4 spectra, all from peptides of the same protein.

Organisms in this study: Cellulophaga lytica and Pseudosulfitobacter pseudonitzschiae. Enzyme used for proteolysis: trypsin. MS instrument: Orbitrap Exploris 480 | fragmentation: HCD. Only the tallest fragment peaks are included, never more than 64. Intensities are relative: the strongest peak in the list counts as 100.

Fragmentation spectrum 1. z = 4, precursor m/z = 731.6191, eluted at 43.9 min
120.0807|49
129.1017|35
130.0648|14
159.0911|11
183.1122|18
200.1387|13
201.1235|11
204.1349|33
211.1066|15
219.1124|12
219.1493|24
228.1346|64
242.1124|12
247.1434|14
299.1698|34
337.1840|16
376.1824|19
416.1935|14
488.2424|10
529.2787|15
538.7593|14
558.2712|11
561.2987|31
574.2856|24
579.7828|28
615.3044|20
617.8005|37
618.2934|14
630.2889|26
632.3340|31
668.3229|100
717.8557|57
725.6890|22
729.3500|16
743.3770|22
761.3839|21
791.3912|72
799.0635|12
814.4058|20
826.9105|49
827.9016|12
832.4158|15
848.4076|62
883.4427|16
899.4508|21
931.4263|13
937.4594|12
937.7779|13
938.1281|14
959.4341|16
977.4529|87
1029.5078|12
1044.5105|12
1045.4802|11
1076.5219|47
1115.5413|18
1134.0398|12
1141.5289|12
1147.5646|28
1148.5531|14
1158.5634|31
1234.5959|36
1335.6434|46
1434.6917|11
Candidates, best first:
1) INAMVKEGWELAFVTSAVESEAGKGDGK (99%)
Explained peaks:
120.0807: imm(F)
129.1017: y1-H2O
159.0911: imm(W)
183.1122: internal-VT-H2O
200.1387: a2
201.1235: internal-VT
204.1349: y2
211.1066: b2-NH3
219.1124: internal-AF
219.1493: internal-FV-CO
228.1346: b2
247.1434: internal-FV
299.1698: b3
376.1824: y4
416.1935: y9-NH3²⁺
529.2787: b5
538.7593: y11²⁺
561.2987: y6
574.2856: y12²⁺
579.7828: b10²⁺
615.3044: y7-NH3
617.8005: y13²⁺
632.3340: y7
668.3229: y14²⁺
717.8557: y15²⁺
743.3770: y8-H2O
761.3839: y8
791.3912: y16²⁺
799.0635: y23³⁺
826.9105: y17²⁺
848.4076: y9
883.4427: y18²⁺
899.4508: y26³⁺
937.4594: y27³⁺
959.4341: y10-H2O
977.4529: y10
1029.5078: b9
1076.5219: y11
1134.0398: y22²⁺
1141.5289: b10-NH3
1147.5646: y12
1158.5634: b10
1234.5959: y13
1335.6434: y14
1434.6917: y15

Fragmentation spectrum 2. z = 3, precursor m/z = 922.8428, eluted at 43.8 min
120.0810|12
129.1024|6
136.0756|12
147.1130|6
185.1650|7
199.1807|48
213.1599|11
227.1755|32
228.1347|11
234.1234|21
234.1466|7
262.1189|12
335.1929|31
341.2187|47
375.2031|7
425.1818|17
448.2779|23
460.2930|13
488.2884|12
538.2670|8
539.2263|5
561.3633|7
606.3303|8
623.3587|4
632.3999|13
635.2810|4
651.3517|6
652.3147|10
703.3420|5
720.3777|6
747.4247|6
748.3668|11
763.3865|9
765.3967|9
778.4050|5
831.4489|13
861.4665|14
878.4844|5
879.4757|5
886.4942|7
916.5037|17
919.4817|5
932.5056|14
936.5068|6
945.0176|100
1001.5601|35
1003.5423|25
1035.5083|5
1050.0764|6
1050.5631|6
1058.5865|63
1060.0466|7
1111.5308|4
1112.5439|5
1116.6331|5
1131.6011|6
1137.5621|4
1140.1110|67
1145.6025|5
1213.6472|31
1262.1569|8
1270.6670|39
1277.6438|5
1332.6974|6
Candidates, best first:
1) LLNFYNIGGIRFQNIAANDAIITSK (99%)
Explained peaks:
120.0810: imm(F)
129.1024: y1-H2O
136.0756: imm(Y)
147.1130: y1
199.1807: a2
227.1755: b2
228.1347: internal-LN
234.1234: internal-NF-CO
234.1466: y2
262.1189: internal-NF
335.1929: y3
341.2187: b3
375.2031: internal-LNF
425.1818: internal-NFY
448.2779: y4
460.2930: a4
488.2884: b4
538.2670: internal-LNFY
539.2263: internal-NFYN
561.3633: y5
623.3587: a5
632.3999: y6
651.3517: b5
747.4247: y7
748.3668: b6-NH3
765.3967: b6
831.4489: y15²⁺
861.4665: y8
878.4844: b7
879.4757: y16-NH3²⁺
916.5037: y17²⁺
932.5056: y9
936.5068: y18-NH3²⁺
945.0176: y18²⁺
1001.5601: y19²⁺
1003.5423: y10
1050.0764: y20-NH3²⁺
1058.5865: y20²⁺
1116.6331: y11
1131.6011: y21-NH3²⁺
1140.1110: y21²⁺
1213.6472: y22²⁺
1262.1569: y23-NH3²⁺
1270.6670: y23²⁺

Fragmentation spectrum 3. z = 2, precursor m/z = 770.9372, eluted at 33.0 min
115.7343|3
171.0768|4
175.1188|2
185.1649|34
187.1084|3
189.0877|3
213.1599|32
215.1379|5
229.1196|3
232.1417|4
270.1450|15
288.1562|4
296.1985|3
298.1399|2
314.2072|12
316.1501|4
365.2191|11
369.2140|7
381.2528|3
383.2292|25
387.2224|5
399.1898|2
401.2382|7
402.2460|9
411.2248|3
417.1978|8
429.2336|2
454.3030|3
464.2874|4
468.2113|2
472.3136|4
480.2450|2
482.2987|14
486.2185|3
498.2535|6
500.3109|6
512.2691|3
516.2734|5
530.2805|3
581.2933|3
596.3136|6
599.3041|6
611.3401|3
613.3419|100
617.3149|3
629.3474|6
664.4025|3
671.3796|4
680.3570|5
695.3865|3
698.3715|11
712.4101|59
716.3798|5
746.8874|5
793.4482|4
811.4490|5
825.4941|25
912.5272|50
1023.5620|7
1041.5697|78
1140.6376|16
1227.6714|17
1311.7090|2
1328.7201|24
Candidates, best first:
1) VITSVESIVPNGLGR (99%)
Explained peaks:
171.0768: internal-TS-H2O
175.1188: y1
185.1649: a2
187.1084: internal-SV
189.0877: internal-TS
213.1599: b2
215.1379: internal-IT
229.1196: internal-VE
232.1417: y2
270.1450: internal-TSV-H2O
288.1562: internal-TSV
296.1985: b3-H2O
298.1399: internal-SVE-H2O
314.2072: b3
316.1501: internal-SVE
383.2292: b4-H2O
401.2382: b4
402.2460: y4
417.1978: internal-TSVE
429.2336: internal-VESI
472.3136: a5
482.2987: b5-H2O
500.3109: b5
596.3136: y6-NH3
611.3401: b6-H2O
613.3419: y6
629.3474: b6
695.3865: y7-NH3
698.3715: b7-H2O
712.4101: y7
716.3798: b7
811.4490: b8-H2O
825.4941: y8
912.5272: y9
1023.5620: y10-H2O
1041.5697: y10
1140.6376: y11
1227.6714: y12
1328.7201: y13

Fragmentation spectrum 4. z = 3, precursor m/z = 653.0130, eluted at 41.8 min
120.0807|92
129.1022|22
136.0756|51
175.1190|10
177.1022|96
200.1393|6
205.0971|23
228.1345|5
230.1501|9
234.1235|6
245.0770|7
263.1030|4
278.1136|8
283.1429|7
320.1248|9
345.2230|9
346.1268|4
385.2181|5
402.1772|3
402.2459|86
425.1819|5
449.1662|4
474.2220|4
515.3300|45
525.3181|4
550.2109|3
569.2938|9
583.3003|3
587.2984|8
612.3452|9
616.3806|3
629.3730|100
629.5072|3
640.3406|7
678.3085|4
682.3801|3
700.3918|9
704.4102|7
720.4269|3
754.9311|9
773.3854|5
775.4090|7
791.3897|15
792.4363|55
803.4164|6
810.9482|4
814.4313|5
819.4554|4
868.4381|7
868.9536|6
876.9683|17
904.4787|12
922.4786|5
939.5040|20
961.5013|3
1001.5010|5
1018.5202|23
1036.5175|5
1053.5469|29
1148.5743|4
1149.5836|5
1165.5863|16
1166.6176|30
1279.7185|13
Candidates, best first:
1) GFDETKLLNFYNIGGIR (99%)
Explained peaks:
120.0807: imm(F)
136.0756: imm(Y)
175.1190: y1
177.1022: a2
200.1393: internal-LN-CO
205.0971: b2
228.1345: internal-LN
230.1501: internal-TK
245.0770: internal-DE
263.1030: internal-FD
278.1136: internal-YN
320.1248: b3
345.2230: y3
346.1268: internal-DET
385.2181: y4-NH3
402.2459: y4
425.1819: internal-NFY
449.1662: b4
474.2220: internal-DETK
515.3300: y5
550.2109: b5
583.3003: b10²⁺
612.3452: y6-NH3
629.3730: y6
678.3085: b6
704.4102: y12²⁺
754.9311: y13²⁺
773.3854: b7-H2O
775.4090: y7-NH3
791.3897: b7
792.4363: y7
810.9482: y14-NH3²⁺
819.4554: y14²⁺
876.9683: y15²⁺
904.4787: b8
922.4786: y8-NH3
939.5040: y8
1001.5010: b9-NH3
1018.5202: b9
1036.5175: y9-NH3
1053.5469: y9
1165.5863: b10
1279.7185: y11

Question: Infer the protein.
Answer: DUF4177 domain-containing protein (Celly_1987, F0RDP8, Cellulophaga lytica).

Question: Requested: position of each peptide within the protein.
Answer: VITSVESIVPNGLGR (25-39), GFDETKLLNFYNIGGIR (77-93), LLNFYNIGGIRFQNIAANDAIITSK (83-107), INAMVKEGWELAFVTSAVESEAGKGDGK (108-135).

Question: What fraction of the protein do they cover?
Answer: The covered part amounts to 74 of 147 residues (50%).